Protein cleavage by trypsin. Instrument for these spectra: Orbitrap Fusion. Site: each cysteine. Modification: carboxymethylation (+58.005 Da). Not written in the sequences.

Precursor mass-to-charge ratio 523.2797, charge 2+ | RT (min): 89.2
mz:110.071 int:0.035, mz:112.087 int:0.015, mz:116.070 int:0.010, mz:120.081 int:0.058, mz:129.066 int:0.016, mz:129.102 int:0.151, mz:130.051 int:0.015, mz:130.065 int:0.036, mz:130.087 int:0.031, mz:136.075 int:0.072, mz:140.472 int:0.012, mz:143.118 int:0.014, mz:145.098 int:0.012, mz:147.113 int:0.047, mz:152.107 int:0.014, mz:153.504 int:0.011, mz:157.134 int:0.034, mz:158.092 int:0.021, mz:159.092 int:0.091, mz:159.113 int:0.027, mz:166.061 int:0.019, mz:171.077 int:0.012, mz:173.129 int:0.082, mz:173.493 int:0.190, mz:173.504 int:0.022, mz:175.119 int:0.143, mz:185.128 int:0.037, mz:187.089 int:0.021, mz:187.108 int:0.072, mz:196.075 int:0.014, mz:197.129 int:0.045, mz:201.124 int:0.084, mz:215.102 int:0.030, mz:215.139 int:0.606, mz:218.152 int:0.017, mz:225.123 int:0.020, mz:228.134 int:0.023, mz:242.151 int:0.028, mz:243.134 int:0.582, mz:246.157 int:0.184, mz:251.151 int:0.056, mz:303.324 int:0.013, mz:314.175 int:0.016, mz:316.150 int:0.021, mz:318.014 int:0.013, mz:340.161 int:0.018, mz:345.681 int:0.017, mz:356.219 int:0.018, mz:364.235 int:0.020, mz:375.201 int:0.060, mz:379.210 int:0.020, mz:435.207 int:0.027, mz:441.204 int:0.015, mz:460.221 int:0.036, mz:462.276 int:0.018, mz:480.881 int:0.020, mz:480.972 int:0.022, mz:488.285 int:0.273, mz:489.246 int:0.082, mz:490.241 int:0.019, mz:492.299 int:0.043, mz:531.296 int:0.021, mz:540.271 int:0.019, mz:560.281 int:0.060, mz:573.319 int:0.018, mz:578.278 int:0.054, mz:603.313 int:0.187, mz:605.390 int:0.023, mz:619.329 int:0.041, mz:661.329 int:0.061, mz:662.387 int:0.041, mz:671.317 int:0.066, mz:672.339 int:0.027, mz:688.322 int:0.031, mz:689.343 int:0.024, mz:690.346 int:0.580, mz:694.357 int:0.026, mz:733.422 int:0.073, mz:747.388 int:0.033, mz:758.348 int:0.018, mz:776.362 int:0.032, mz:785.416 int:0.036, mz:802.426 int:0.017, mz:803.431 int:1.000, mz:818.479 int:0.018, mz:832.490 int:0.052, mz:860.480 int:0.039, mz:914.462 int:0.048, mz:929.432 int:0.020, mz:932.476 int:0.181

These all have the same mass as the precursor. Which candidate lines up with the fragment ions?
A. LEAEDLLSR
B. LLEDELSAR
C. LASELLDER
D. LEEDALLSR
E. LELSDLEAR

Best fit: E
b and y ions matched to peaks: 6 for A, 6 for B, 3 for C, 5 for D and 11 for E.

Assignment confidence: secure
Labelled peaks: {"803.43": "y7", "215.14": "a2", "243.13": "b2", "690.35": "y6", "488.29": "y4", "603.31": "y5", "246.16": "y2", "932.48": "y8", "175.12": "y1", "201.12": "int LS", "173.13": "int LS-CO", "375.20": "y3", "914.46": "y8-H2O", "785.42": "y7-H2O", "672.34": "y6-H2O", "316.15": "int LSD", "158.09": "y1-NH3", "225.12": "b2-H2O", "540.27": "b5-H2O", "356.22": "b3", "345.68": "y6^2+", "314.18": "int LEA", "112.09": "imm(R-NH3)"}